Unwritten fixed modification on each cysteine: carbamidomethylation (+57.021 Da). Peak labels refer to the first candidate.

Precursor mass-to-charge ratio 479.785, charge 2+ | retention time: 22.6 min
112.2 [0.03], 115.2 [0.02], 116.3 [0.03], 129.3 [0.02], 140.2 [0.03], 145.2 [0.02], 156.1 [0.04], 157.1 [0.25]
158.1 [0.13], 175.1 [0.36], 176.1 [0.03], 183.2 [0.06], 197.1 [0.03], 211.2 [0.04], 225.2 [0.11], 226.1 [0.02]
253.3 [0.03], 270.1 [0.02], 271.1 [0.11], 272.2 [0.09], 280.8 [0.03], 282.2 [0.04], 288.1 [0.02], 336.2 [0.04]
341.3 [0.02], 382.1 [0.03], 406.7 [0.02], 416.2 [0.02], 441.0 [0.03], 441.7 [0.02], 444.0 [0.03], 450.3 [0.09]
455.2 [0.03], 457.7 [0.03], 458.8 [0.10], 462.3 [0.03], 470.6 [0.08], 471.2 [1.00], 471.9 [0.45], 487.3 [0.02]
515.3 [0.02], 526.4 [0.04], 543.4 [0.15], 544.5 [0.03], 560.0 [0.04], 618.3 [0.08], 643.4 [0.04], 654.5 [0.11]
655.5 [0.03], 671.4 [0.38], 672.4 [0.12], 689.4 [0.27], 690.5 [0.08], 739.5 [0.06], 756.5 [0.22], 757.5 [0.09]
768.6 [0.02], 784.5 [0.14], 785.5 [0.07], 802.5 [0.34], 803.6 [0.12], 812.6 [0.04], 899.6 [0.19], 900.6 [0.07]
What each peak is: 129.3: a_1, 157.1: y_1-18, 175.1: y_1, 253.3: b_2-17, 288.1: y_2, 341.3: b_3, 416.2: y_3, 471.2: prec-18(2+), 487.3: y_4, 515.3: a_5, 526.4: b_5-17, 543.4: b_5, 544.5: b_5 13C, 618.3: y_5, 643.4: a_6, 654.5: b_6-17, 655.5: b_6-17 13C, 671.4: b_6, 672.4: b_6 13C, 689.4: y_6, 690.5: y_6 13C, 756.5: a_7, 784.5: b_7, 802.5: y_7, 803.6: y_7 13C
Ranked matches: {"RLAMAQIR": 0.99}
Cleavages seen: 7 of 7; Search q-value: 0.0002; From protein: Large ribosomal subunit protein bL17 (rplQ, A9W4R4); Residues: 64-71; Observed mass: 957.555 Da; Order not shown by the fragments: none

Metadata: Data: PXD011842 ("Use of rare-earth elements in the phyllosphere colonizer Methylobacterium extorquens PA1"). The sample analysed here came from Methylorubrum extorquens PA1. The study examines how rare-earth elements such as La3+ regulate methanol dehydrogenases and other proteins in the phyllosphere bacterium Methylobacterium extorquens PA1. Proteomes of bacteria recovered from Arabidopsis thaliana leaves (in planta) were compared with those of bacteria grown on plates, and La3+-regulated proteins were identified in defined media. Experimental condition: strain: PA1; material: bacterial cells. The peptides come from proteins digested with trypsin. The instrument in this experiment was Orbitrap Fusion; ions were fragmented by HCD. MS2 resolution: low (0.5 m/z tolerance).